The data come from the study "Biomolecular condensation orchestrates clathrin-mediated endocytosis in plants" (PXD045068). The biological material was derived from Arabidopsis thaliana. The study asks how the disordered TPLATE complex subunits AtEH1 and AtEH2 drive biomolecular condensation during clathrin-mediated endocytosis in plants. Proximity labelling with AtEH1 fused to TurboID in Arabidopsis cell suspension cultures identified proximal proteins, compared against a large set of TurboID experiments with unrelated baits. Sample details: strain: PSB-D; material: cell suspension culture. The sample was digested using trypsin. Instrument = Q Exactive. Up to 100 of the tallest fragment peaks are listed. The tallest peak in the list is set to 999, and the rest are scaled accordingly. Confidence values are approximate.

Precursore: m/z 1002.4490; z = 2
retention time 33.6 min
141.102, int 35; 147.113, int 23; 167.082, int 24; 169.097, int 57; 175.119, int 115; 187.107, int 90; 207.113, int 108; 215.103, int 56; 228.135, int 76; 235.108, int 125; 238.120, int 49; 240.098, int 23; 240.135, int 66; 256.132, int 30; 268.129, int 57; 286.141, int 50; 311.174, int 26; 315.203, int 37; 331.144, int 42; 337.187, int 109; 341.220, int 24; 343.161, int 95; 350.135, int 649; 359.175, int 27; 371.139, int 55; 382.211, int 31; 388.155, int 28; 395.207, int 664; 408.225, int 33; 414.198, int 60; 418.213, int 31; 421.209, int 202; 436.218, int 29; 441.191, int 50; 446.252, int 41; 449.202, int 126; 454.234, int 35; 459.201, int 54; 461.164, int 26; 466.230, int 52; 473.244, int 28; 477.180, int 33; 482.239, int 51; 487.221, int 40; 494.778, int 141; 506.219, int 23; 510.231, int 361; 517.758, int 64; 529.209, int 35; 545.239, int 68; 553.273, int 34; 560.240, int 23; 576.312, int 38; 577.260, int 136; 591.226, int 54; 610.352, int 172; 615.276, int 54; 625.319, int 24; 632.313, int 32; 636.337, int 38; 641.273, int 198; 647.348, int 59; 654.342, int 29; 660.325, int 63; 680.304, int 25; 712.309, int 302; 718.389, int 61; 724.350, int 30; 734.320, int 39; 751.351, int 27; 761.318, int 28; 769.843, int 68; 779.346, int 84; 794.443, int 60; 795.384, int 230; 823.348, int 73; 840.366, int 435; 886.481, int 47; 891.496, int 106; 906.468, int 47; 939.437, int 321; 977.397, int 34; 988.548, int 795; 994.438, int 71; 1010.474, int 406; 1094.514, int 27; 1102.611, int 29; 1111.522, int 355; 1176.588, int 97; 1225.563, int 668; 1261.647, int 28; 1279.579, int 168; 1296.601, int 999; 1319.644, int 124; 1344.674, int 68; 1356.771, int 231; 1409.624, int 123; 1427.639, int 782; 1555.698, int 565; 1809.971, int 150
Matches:
  YADVQMANTAVQAMN[Deamidated]GYR (prob. 99%)
PTMs: deamidation on N15
Elemental formula: C84H130N24O29S2
Precursor error: -2.1 ppm
Explained intensity: 67%
Bonds covered: 15 of 17
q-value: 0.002
Precursor neutral mass: 2002.883 Da
Annotated peaks: {"y1": 175.119, "int. DV-CO": 187.107, "a2": 207.113, "int. DV": 215.103, "int. VQ": 228.135, "b2": 235.108, "int. ADV": 286.141, "int. QMA": 331.144, "int. DVQ": 343.161, "b3": 350.135, "int. VQM": 359.175, "y3": 395.207, "int. ADVQ": 414.198, "a4": 421.209, "b4": 449.202, "y4": 510.231, "b5-NH3": 560.240, "b5": 577.260, "y5": 641.273, "y6": 712.309, "y14-NH3^2+": 769.843, "b7": 779.346, "y7-NH3": 823.348, "y7": 840.366, "y8": 939.437, "b9-NH3": 977.397, "b9": 994.438, "y9": 1010.474, "y10": 1111.522, "y11": 1225.563, "y12-NH3": 1279.579, "y12": 1296.601, "y13-H2O": 1409.624, "y13": 1427.639, "y14": 1555.698}